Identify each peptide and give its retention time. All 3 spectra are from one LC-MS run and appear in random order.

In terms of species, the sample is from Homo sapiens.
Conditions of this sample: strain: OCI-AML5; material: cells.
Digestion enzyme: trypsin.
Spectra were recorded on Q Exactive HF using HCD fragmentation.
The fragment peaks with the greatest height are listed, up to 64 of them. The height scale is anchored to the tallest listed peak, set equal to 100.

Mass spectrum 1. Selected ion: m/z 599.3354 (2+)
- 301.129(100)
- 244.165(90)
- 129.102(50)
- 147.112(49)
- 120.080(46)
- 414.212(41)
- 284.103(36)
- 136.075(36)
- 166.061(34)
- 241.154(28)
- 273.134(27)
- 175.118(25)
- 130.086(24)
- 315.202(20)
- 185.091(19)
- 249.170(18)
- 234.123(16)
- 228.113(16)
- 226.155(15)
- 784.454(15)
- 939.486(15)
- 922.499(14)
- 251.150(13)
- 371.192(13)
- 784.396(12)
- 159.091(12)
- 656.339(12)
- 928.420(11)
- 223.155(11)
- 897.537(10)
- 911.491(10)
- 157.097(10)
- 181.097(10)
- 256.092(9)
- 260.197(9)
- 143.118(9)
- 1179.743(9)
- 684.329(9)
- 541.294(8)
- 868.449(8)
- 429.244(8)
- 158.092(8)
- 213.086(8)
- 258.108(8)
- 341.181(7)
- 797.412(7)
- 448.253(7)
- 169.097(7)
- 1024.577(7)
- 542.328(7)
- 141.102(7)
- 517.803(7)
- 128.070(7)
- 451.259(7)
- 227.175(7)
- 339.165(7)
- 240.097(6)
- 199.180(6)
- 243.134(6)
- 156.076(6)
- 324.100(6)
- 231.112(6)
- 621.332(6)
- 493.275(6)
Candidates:
#1 YHLLEQVAPK [99%]
Matched peaks:
- 301.129(100) "b2"
- 244.165(90) "y2"
- 129.102(50) "y1-H2O"
- 147.112(49) "y1"
- 120.080(46) "?"
- 414.212(41) "b3"
- 284.103(36) "?"
- 136.075(36) "immonium Y"
- 166.061(34) "?"
- 241.154(28) "?"
- 273.134(27) "a2"
- 175.118(25) "?"
- 130.086(24) "y1-NH3"
- 315.202(20) "y3"
- 185.091(19) "?"
- 249.170(18) "?"
- 234.123(16) "?"
- 228.113(16) "?"
- 226.155(15) "y2-H2O"
- 784.454(15) "y7"
- 939.486(15) "?"
- 922.499(14) "?"
- 251.150(13) "internal HL"
- 371.192(13) "internal LEQ"
- 784.396(12) "b6"
- 159.091(12) "?"
- 656.339(12) "b5"
- 928.420(11) "?"
- 223.155(11) "internal HL-CO"
- 897.537(10) "y8"
- 911.491(10) "?"
- 157.097(10) "?"
- 181.097(10) "?"
- 256.092(9) "?"
- 260.197(9) "?"
- 143.118(9) "?"
- 1179.743(9) "?"
- 684.329(9) "?"
- 541.294(8) "?"
- 868.449(8) "?"
- 429.244(8) "?"
- 158.092(8) "?"
- 213.086(8) "?"
- 258.108(8) "internal EQ"
- 341.181(7) "?"
- 797.412(7) "?"
- 448.253(7) "?"
- 169.097(7) "internal AP"
- 1024.577(7) "?"
- 542.328(7) "y5"
- 141.102(7) "internal AP-CO"
- 517.803(7) "y9++"
- 128.070(7) "?"
- 451.259(7) "?"
- 227.175(7) "internal LL"
- 339.165(7) "?"
- 240.097(6) "internal EQ-H2O"
- 199.180(6) "internal LL-CO"
- 243.134(6) "internal LE"
- 156.076(6) "?"
- 324.100(6) "?"
- 231.112(6) "?"
- 621.332(6) "?"
- 493.275(6) "internal HLLE"
RT (min): 79.9

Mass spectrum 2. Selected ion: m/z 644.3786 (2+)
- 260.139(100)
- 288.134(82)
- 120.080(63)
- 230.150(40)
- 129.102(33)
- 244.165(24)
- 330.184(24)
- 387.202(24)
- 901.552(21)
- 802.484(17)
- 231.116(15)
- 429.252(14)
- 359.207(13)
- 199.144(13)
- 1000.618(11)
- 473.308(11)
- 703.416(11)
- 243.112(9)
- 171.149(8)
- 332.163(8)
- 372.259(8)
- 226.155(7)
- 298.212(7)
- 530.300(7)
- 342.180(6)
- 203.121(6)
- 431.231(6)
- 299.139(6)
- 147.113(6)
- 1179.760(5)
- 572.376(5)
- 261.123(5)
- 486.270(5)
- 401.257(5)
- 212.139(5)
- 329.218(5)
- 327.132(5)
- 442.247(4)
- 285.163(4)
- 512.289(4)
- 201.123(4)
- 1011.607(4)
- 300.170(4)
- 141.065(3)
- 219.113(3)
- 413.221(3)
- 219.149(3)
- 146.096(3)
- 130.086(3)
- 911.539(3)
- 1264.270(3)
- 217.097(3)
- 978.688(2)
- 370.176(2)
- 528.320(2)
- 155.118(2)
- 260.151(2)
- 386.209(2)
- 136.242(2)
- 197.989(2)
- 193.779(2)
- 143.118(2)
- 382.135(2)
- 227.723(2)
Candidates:
#1 (+26)-NFVVVMVTKPK [85%]
Matched peaks:
- 260.139(100) "a2"
- 288.134(82) "b2"
- 120.080(63) "immonium F"
- 230.150(40) "internal TK"
- 129.102(33) "y1-H2O"
- 244.165(24) "y2"
- 330.184(24) "internal VVM"
- 387.202(24) "b3"
- 901.552(21) "y8"
- 802.484(17) "y7"
- 231.116(15) "internal VM"
- 429.252(14) "internal VVVM"
- 359.207(13) "a3"
- 199.144(13) "internal VV"
- 1000.618(11) "y9"
- 473.308(11) "y4"
- 703.416(11) "y6"
- 243.112(9) "?"
- 171.149(8) "internal VV-CO"
- 332.163(8) "internal MVT"
- 372.259(8) "y3"
- 226.155(7) "y2-H2O"
- 298.212(7) "internal VVV"
- 530.300(7) "?"
- 342.180(6) "?"
- 203.121(6) "internal VM-CO"
- 431.231(6) "internal VMVT"
- 299.139(6) "?"
- 147.113(6) "y1"
- 1179.760(5) "?"
- 572.376(5) "y5"
- 261.123(5) "?"
- 486.270(5) "b4"
- 401.257(5) "?"
- 212.139(5) "internal TK-H2O"
- 329.218(5) "internal VTK"
- 327.132(5) "?"
- 442.247(4) "?"
- 285.163(4) "?"
- 512.289(4) "?"
- 201.123(4) "internal VT"
- 1011.607(4) "?"
- 300.170(4) "?"
- 141.065(3) "b1"
- 219.113(3) "?"
- 413.221(3) "?"
- 219.149(3) "?"
- 146.096(3) "?"
- 130.086(3) "y1-NH3"
- 911.539(3) "?"
- 1264.270(3) "?"
- 217.097(3) "?"
- 978.688(2) "?"
- 370.176(2) "b3-NH3"
- 528.320(2) "?"
- 155.118(2) "?"
- 260.151(2) "?"
- 386.209(2) "?"
- 136.242(2) "?"
- 197.989(2) "?"
- 193.779(2) "?"
- 143.118(2) "?"
- 382.135(2) "?"
- 227.723(2) "?"
RT (min): 91.2

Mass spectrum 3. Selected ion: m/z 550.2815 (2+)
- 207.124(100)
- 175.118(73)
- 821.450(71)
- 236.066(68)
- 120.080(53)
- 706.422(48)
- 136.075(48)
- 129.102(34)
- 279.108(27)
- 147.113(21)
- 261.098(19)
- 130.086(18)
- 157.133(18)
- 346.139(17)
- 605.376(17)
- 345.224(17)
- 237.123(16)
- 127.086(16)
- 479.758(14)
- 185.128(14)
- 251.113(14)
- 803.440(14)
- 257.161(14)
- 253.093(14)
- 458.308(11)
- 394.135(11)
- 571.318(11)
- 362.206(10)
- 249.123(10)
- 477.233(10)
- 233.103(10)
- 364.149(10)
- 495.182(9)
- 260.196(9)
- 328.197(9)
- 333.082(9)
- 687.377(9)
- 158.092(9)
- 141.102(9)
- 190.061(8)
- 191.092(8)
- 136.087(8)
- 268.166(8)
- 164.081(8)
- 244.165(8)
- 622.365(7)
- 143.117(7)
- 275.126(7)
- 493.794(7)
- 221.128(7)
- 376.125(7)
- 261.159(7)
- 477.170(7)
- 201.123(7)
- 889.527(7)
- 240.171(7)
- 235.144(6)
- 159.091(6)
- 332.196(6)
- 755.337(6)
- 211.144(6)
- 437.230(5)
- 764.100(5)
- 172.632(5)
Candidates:
#1 (+26)-DHDTFLAVR [90%]
Matched peaks:
- 207.124(100) "?"
- 175.118(73) "y1"
- 821.450(71) "y7"
- 236.066(68) "?"
- 120.080(53) "immonium F"
- 706.422(48) "y6"
- 136.075(48) "?"
- 129.102(34) "?"
- 279.108(27) "b2"
- 147.113(21) "?"
- 261.098(19) "b2-H2O"
- 130.086(18) "?"
- 157.133(18) "internal LA-CO"
- 346.139(17) "internal DTF-H2O"
- 605.376(17) "y5"
- 345.224(17) "y3"
- 237.123(16) "?"
- 127.086(16) "?"
- 479.758(14) "y8++"
- 185.128(14) "internal LA"
- 251.113(14) "a2"
- 803.440(14) "y7-H2O"
- 257.161(14) "y2-NH3"
- 253.093(14) "internal HD"
- 458.308(11) "y4"
- 394.135(11) "b3"
- 571.318(11) "?"
- 362.206(10) "internal TFL"
- 249.123(10) "internal TF"
- 477.233(10) "internal DTFL"
- 233.103(10) "?"
- 364.149(10) "internal DTF"
- 495.182(9) "b4"
- 260.196(9) "?"
- 328.197(9) "y3-NH3"
- 333.082(9) "?"
- 687.377(9) "?"
- 158.092(9) "y1-NH3"
- 141.102(9) "?"
- 190.061(8) "?"
- 191.092(8) "?"
- 136.087(8) "?"
- 268.166(8) "?"
- 164.081(8) "?"
- 244.165(8) "?"
- 622.365(7) "?"
- 143.117(7) "?"
- 275.126(7) "?"
- 493.794(7) "?"
- 221.128(7) "internal TF-CO"
- 376.125(7) "b3-H2O"
- 261.159(7) "internal FL"
- 477.170(7) "b4-H2O"
- 201.123(7) "?"
- 889.527(7) "?"
- 240.171(7) "?"
- 235.144(6) "?"
- 159.091(6) "?"
- 332.196(6) "internal FLA"
- 755.337(6) "b6"
- 211.144(6) "?"
- 437.230(5) "?"
- 764.100(5) "?"
- 172.632(5) "?"
RT (min): 66.7